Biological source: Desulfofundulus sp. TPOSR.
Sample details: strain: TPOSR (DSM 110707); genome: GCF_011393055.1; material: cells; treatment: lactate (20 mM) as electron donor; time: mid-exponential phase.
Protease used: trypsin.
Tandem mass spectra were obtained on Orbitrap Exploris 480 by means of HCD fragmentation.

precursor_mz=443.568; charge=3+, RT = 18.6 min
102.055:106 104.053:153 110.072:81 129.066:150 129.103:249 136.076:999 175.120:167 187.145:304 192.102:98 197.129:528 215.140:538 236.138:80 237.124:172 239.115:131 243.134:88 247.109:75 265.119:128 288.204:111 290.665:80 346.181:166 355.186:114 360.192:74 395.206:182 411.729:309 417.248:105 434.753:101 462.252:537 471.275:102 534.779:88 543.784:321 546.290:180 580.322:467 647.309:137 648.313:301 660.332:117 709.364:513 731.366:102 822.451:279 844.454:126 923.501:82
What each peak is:
mz,ion
175.12,y1 +R
395.21,y3 +GY
580.32,y5 +GK
290.67,y5^2
709.36,y6 +E
355.19,y6^2
822.45,y7 +L
411.73,y7^2
923.50,y8 +T
462.25,y8^2
543.78,y9^2 +Y
243.13,b2 +EI
346.18,y6-H2O^2
534.78,y9-H2O^2
731.37,b6-H2O
102.06,a1
215.14,a2
237.12,int. YT-CO
247.11,int. YT-H2O
265.12,int. YT
136.08,Y immonium
Peptide: EIYTLEGKGYR, probability 0.99
Modifications: none | Cleavages seen: 7 of 10 | Protein match: Carbamoyl phosphate synthase small chain (carA, A0A1M6BSX3) | Residues: 164-174 | Measured neutral mass: 1327.682 Da